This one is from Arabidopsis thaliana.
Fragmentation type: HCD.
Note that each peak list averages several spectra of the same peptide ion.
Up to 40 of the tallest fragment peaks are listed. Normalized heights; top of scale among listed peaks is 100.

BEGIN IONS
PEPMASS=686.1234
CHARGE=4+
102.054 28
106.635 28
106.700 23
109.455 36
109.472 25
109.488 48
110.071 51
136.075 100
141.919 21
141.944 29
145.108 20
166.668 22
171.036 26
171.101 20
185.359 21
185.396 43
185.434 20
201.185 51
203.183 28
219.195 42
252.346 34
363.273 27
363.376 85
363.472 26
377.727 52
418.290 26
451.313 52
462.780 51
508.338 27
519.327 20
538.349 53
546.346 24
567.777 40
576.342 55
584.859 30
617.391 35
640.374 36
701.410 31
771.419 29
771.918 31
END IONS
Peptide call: (+304.21)-LGAAHLGLNQFDEAVEAYSK(+304.21)
ID confidence: 99%
Modifications: an iTRAQ 8-plex tag on the N-terminus and an iTRAQ 8-plex tag on K20 | Monoisotopic mass: 2740.4646 Da | Share of listed intensity explained: 47% | Cleavages seen: 12 of 19 | Protein: Hsp70-Hsp90 organizing protein 2 (HOP2, Q5XEP2) | Residues: 76-95 | Protein's organism: Arabidopsis thaliana
Fragment matches:
102.054 imm E
110.071 imm H
136.075 imm Y
377.727 b5++
418.290 b1
451.313 y1
462.780 b7++
519.327 b8++
538.349 y2
546.346 b3
576.342 b9++
617.391 b4
640.374 b10++
701.410 y3
771.419 b12++
771.918 b12++ M+1